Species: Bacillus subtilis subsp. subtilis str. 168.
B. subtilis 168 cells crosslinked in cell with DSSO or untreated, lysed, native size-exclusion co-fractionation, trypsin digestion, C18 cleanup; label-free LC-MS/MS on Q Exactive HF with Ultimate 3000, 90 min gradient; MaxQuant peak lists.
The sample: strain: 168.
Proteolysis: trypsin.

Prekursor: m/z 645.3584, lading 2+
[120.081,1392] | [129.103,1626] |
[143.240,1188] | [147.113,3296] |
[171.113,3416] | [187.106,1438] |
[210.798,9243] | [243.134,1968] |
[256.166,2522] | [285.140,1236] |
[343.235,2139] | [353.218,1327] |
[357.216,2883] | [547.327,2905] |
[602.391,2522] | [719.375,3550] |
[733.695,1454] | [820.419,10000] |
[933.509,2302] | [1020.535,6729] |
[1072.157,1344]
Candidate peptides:
- LGVSLTGDFGPVK: 99%
PTMs: none
Monoisotopic mass: 1288.7027 Da
Error: -0.4 ppm
Explained intensity: 62%
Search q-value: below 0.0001
Source protein: Signal peptidase I T (sipT, P71013)
Organism: Bacillus subtilis
Observed mass: 1288.702 Da
Order not shown by the fragments: L1-G2, G7-D8, F9-G10, P11-V12
Peaks accounted for: y1 (147.113), y3 (343.235), y5 (547.327), y7 (719.375), y8 (820.419), y9 (933.509), y10 (1020.535), b2 (171.113), b4 (357.216), y1-H2O (129.103), Imm-F (120.081)